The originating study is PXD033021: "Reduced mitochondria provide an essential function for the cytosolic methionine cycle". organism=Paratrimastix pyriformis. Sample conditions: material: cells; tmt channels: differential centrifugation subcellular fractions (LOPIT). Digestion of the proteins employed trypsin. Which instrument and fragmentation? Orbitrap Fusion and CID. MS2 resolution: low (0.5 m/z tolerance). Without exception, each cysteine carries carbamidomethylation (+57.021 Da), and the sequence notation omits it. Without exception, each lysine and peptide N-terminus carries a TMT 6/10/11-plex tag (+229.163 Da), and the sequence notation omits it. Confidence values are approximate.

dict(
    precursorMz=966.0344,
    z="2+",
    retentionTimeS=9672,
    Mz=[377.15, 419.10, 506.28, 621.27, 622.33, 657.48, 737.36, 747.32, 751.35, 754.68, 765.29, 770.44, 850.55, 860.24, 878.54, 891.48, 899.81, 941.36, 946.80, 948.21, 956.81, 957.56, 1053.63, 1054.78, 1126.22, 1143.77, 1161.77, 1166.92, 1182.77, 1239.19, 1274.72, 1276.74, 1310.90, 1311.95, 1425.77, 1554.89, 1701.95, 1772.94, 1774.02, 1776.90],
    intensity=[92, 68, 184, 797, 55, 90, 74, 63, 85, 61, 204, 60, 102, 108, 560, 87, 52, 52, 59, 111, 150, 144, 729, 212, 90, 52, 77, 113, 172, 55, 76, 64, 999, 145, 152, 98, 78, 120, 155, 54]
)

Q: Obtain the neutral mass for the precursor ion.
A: It is 1930.054 Da, since (m/z − 1.00728) × 2 gives that value.

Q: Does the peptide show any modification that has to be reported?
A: No, none.

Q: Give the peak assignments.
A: 657.48: y6; 770.44: y7; 1053.63: y9; 1166.92: y10; 1310.90: y12; 1425.77: y13; 1554.89: y14; 377.15: b1; 506.28: b2; 621.27: b3; 765.29: b5; 878.54: b6; 1161.77: b8; 1274.72: b9; 747.32: b5-H2O; 860.24: b6-H2O; 1143.77: b8-H2O; 737.36: a5; 850.55: a6; 622.33: b3 isotope; 1054.78: y9 isotope; 1311.95: y12 isotope

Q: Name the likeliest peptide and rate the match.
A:
1. FEDGSLPWLNIAALR | 0.99